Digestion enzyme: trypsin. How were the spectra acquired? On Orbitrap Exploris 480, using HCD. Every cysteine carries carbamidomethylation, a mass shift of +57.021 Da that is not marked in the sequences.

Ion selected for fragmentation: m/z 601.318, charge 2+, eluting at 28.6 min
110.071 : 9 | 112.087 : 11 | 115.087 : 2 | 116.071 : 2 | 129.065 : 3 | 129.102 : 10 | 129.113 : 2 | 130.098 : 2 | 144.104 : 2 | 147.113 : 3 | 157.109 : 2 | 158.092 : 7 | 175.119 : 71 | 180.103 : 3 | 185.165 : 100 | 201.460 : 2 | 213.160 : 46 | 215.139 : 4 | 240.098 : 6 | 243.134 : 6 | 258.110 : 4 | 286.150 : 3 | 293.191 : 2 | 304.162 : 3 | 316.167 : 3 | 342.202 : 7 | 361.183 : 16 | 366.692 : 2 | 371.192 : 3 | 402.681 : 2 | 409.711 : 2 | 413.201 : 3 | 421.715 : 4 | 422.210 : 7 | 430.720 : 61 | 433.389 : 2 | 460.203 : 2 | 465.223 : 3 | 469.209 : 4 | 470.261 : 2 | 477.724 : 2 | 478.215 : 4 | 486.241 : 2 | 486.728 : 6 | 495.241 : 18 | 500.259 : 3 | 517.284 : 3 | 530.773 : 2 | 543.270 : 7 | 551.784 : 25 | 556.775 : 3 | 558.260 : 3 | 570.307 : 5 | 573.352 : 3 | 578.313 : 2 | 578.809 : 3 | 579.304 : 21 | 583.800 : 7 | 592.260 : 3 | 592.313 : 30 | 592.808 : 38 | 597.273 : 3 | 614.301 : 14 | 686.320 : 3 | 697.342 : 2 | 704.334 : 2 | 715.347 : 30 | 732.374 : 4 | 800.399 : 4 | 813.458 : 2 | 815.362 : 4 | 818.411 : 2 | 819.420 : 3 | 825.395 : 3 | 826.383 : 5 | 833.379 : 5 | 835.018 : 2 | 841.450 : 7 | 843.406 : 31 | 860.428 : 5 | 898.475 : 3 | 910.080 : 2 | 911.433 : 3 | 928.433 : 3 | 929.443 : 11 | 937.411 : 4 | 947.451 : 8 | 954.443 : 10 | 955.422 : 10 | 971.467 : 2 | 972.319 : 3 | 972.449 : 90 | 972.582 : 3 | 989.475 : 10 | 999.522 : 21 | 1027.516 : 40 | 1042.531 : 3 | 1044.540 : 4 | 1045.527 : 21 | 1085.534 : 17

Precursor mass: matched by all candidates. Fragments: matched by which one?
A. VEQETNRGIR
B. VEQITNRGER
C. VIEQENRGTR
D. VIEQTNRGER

It is D, VIEQTNRGER.

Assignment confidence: high
Assigned peaks: imm R-NH3 112.087 | imm R 129.113 | y(1)-H2O 157.109 | y(1)-NH3 158.092 | y(1) 175.119 | a(2) 185.165 | b(2) 213.160 | IE-CO internal 215.139 | EQ-H2O internal 240.098 | IE internal 243.134 | EQ internal 258.110 | y(2)-H2O 286.150 | y(2) 304.162 | y(5)++ 316.167 | b(3) 342.202 | y(3) 361.183 | y(6)++ 366.692 | IEQ internal 371.192 | y(7)-H2O++ 421.715 | y(7)-NH3++ 422.210 | y(7)++ 430.720 | b(4) 470.261 | y(8)-H2O++ 486.241 | y(8)-NH3++ 486.728 | y(8)++ 495.241 | y(4)-NH3 500.259 | y(4) 517.284 | y(9)-NH3++ 543.270 | y(9)++ 551.784 | precursor-H2O++ 592.313 | precursor-NH3++ 592.808 | y(5)-NH3 614.301 | y(6)-NH3 715.347 | y(6) 732.374 | a(7) 813.458 | b(7) 841.450 | y(7)-NH3 843.406 | y(7) 860.428 | b(8) 898.475 | y(8)-H2O 971.467 | y(8)-NH3 972.449 | y(8) 989.475 | a(9) 999.522 | b(9) 1027.516 | y(9)-NH3 1085.534